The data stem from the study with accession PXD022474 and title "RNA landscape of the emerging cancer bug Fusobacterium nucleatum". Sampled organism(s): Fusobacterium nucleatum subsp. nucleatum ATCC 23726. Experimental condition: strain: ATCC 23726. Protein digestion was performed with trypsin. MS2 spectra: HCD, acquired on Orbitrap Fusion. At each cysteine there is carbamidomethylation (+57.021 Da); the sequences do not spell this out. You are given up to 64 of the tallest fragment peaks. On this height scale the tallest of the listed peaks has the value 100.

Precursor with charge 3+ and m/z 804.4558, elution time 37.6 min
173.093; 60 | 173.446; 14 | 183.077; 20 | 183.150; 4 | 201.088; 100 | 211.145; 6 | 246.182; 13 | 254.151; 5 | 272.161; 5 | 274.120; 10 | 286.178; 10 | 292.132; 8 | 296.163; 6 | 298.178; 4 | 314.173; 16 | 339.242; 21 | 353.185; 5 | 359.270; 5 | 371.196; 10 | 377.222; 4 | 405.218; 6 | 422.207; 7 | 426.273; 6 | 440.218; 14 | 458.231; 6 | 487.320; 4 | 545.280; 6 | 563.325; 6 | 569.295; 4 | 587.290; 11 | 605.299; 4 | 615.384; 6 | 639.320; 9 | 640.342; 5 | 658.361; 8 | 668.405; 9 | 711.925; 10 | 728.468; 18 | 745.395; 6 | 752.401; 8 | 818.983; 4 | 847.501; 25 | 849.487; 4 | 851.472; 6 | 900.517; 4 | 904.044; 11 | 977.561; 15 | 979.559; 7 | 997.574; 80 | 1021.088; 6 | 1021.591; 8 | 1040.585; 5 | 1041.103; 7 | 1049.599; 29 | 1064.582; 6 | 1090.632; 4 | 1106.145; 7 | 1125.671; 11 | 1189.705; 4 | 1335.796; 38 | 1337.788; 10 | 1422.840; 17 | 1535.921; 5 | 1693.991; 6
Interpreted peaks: 246.182 (y2 +VK); 359.270 (y3 +I); 487.320 (y4 +Q); 615.384 (y6 +GA); 728.468 (y7 +L); 900.517 (y9 +GD); 997.574 (y10 +P); 1125.671 (y11 +K); 563.325 (y11(2+)); 1335.796 (y13 +PL); 668.405 (y13(2+)); 1422.840 (y14 +S); 711.925 (y14(2+)); 1535.921 (y15 +L); 818.983 (y16(2+) +T); 1693.991 (y17 +G); 847.501 (y17(2+)); 904.044 (y18(2+) +L); 977.561 (y19(2+) +F); 1021.088 (y20(2+) +S); 1049.599 (y21(2+) +G); 1106.145 (y22(2+) +I); 201.088 (b2 +[+42.0106]-SA); 314.173 (b3 +I); 371.196 (b4 +G); 458.231 (b5 +S); 605.299 (b6 +F); 979.559 (y10-H2O); 1040.585 (y21-H2O(2+)); 1041.103 (y21-NH3(2+)); 183.077 (b2-H2O); 296.163 (b3-H2O); 353.185 (b4-H2O); 440.218 (b5-H2O); 587.290 (b6-H2O); 173.093 (a2); 286.178 (a3); 183.150 (int PL-CO); 211.145 (int PL); 254.151 (int LGT-H2O); 272.161 (int LGT); 274.120 (int GSF-H2O); 292.132 (int GSF); 298.178 (int LSP); 339.242 (int PLK); 405.218 (int IGSF); 426.273 (int SPLK); 1021.591 (y20(2+) M+1)
First choice: [+42.0106]-SAIGSFLGTLSPLKPGDLGAQIVK (prob. 85%)
Formula: C110H183N27O33
Bond coverage: 18 of 23
Protein match: Acetyl-CoA C-acetyltransferase (atoB, D5RE94)
Organism: Fusobacterium nucleatum